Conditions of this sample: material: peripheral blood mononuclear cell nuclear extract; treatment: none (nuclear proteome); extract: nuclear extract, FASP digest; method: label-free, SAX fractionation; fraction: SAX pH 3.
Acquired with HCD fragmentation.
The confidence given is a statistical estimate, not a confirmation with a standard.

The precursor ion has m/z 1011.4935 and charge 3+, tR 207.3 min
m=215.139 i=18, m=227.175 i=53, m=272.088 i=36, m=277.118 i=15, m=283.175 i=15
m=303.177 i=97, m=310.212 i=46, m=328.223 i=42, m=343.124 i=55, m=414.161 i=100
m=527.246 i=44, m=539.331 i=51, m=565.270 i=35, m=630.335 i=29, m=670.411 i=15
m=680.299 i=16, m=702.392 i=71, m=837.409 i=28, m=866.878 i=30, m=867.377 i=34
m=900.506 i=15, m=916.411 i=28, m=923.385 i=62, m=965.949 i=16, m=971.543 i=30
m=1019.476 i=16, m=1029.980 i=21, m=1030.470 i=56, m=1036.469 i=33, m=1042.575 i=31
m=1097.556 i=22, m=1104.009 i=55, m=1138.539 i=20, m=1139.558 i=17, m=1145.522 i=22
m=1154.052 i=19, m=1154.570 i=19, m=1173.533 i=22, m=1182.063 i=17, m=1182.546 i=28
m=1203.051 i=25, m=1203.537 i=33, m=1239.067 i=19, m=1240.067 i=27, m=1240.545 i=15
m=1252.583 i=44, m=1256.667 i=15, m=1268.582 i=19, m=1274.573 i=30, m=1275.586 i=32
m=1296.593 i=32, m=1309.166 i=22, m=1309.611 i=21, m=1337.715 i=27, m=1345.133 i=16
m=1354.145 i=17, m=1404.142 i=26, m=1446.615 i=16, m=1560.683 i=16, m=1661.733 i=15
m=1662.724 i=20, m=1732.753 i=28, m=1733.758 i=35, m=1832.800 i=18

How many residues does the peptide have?
Residue count: 28.

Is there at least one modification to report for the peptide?
No, none.

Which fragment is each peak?
ion	m/z
y2 +QR	303.177
y4 +FD	565.270
y5 +D	680.299
y8 +GGE	923.385
y9 +L	1036.469
y10 +H	1173.533
y11 +T	1274.573
y13 +GD	1446.615
y14 +N	1560.683
y16 +AT	1732.753
y16++	866.878
y17++ +V	916.411
y18++ +V	965.949
y19++ +E	1030.470
y20++ +F	1104.009
y23++ +NGV	1239.067
y24++ +D	1296.593
b2 +LL	227.175
b3 +T	328.223
b3-H2O	310.212
y16++ M+1	867.377
y11 M+1	1275.586
y16 M+1	1733.758

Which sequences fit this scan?
LLTIDNGVFEVVATNGDTHLGGEDFDQR
Confidence in the match: near certain